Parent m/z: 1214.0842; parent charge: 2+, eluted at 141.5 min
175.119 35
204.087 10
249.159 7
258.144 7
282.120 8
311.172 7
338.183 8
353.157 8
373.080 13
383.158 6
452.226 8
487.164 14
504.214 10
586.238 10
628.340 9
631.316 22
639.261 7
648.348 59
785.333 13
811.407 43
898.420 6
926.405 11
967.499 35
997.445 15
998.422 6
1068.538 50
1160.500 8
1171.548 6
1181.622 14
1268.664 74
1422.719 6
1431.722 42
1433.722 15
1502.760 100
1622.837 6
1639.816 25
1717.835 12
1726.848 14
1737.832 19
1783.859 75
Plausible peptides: {"MDNGLIGSHAYSLTGVYPVNYR": "90%"}
Molecular formula: C108H163N29O33S | Theoretical neutral mass: 2426.1689 Da | Precursor error: -6.2 ppm | Bond coverage: 14 of 21 | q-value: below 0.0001 | Neutral mass: 2426.154 Da | Stretches of unproven order: M1-I6, G15-V16, P18-V19
Ions assigned: y1 175.119 | y2 338.183 | y3 452.226 | y5 648.348 | y6 811.407 | y8 967.499 | y9 1068.538 | y10 1181.622 | y11 1268.664 | y12 1431.722 | y13 1502.760 | y14 1639.816 | y15 1726.848 | y16 1783.859 | y5-NH3 631.316 | int. IGS 258.144 | int. GSH 282.120 | int. PVN 311.172 | int. GSHA 353.157

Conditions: Taxon: Schistosoma mansoni. Conditions of this sample: material: male posterior third (back end); time: adult, 45 days after mouse infection; sex: male. The digesting enzyme was trypsin.